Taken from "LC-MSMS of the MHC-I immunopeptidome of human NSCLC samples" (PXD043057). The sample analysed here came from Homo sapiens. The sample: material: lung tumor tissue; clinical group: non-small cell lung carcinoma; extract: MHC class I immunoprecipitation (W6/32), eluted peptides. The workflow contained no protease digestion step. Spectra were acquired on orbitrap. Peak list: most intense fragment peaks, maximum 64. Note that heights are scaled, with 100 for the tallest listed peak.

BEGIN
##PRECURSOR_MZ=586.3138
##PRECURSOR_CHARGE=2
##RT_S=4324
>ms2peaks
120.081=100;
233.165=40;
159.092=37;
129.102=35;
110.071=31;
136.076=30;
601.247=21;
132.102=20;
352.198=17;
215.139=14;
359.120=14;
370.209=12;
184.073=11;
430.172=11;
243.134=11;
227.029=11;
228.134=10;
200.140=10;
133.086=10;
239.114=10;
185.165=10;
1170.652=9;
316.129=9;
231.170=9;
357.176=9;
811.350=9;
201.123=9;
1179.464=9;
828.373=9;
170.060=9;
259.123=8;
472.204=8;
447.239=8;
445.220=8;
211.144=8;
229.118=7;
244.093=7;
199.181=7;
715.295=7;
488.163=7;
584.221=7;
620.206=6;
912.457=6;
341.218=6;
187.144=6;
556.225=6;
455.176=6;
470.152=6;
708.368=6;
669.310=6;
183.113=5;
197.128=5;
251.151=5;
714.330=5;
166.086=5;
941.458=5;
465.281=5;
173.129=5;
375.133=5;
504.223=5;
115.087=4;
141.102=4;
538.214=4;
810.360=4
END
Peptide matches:
1) IEDNELNIVL | secure, 99%
PTMs: none; Error: -0.1 ppm; Matched intensity: 17%; Residues the ladder does not order: I1-E2, D3-N4
Explained peaks: 132.102: y1, 215.139: a2, 231.170: y2, 243.134: b2, 455.176: b4-17, 472.204: b4, 584.221: b5-17, 601.247: b5, 714.330: b6, 810.360: b7-18, 811.350: b7-17, 828.373: b7, 941.458: b8